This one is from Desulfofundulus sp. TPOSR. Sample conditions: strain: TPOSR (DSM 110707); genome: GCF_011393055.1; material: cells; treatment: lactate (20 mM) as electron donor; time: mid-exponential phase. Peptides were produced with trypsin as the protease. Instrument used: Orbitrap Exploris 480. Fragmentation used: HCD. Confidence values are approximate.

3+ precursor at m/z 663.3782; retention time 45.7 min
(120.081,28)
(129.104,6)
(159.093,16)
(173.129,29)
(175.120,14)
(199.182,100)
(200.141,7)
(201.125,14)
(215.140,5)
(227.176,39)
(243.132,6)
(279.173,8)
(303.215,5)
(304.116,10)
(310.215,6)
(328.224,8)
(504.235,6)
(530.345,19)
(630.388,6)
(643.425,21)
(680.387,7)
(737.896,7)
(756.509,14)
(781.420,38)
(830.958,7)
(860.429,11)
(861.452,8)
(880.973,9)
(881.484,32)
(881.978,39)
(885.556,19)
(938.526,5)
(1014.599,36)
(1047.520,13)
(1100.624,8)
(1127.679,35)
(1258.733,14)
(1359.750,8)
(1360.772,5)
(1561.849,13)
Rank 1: no peptide assigned